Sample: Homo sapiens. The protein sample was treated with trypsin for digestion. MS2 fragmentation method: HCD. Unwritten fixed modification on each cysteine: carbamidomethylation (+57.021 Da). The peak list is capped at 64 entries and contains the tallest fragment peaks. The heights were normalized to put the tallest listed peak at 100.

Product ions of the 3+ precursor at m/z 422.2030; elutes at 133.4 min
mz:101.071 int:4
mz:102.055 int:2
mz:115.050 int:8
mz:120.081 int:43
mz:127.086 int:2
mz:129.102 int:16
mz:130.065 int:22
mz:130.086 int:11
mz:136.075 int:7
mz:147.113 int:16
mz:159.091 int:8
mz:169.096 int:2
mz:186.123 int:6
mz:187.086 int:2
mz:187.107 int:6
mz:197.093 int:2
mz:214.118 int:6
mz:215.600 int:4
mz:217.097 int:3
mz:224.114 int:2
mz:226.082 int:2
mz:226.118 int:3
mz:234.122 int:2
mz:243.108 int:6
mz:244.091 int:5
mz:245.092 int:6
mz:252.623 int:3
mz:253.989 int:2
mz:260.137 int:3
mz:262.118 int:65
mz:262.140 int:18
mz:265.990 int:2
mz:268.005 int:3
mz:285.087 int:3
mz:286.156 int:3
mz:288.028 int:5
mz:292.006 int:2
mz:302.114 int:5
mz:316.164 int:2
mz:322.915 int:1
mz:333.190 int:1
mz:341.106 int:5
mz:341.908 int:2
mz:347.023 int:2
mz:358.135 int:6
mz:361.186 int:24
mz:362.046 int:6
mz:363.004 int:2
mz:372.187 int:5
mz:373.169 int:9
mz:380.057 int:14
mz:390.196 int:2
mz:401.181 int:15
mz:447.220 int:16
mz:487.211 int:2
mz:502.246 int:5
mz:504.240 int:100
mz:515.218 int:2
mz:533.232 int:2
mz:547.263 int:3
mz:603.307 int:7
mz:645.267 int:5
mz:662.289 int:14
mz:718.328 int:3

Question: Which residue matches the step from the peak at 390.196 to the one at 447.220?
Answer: The step is 57.024; glycine (G) has residue mass 57.021 and matches it.

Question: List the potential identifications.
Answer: FNVWDVGGQDK, probability 99%

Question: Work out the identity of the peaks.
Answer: 101.071 = imm(Q); 115.050 = int(GG); 120.081 = imm(F); 129.102 = y1-H2O; 130.086 = y1-NH3; 147.113 = y1; 159.091 = imm(W); 186.123 = int(NV-CO); 187.086 = y3-NH3++; 214.118 = int(NV); 215.600 = y4-NH3++; 224.114 = y4++; 234.122 = a2; 243.108 = int(GGQ); 244.091 = int(QD); 245.092 = b2-NH3; 252.623 = y5++; 262.118 = b2; 262.140 = y2; 286.156 = int(VW); 302.114 = int(WD); 333.190 = a3; 358.135 = int(GGQD); 361.186 = b3; 372.187 = y3-H2O; 373.169 = y3-NH3; 390.196 = y3; 401.181 = int(VWD); 447.220 = y4; 487.211 = y5-NH3; 502.246 = y9++; 504.240 = y5; 547.263 = b4; 603.307 = y6; 645.267 = b5-NH3; 662.289 = b5; 718.328 = y7

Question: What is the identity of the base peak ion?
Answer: m/z 504.240 = y5; the last 5 residues (GGQDK), charge 1+.

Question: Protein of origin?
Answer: ADP-ribosylation factor 6 (ARF6, P62330), residues 59 to 69.

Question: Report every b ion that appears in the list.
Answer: b2, b3, b4 and b5.